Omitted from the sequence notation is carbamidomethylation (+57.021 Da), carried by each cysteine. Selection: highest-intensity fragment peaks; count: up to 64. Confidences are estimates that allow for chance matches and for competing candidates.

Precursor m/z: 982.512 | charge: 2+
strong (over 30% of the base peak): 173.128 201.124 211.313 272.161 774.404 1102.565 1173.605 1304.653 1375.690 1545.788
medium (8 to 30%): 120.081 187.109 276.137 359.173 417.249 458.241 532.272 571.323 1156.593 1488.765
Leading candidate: TVAFGLAMANTILEDELR
Confidence: 99%
Also possible: -
PTMs: none
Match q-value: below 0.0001
Marked peaks: Imm-F = 120.081; a2 = 173.128; b2 = 201.124; b3 = 272.161; internal AFG = 276.137; y3 = 417.249; b5-H2O = 458.241; y4 = 532.272; b6-H2O = 571.323; y6 = 774.404; y9 = 1102.565; y10-NH3 = 1156.593; y10 = 1173.605; y11 = 1304.653; y12 = 1375.690; y13 = 1488.765; y14 = 1545.788

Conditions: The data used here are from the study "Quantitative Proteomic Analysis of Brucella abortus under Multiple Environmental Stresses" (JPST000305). The sample analysed here came from Brucella abortus. Conditions of this sample: strain: 104-M; material: cells. Proteins were digested with trypsin. Which instrument? Q Exactive.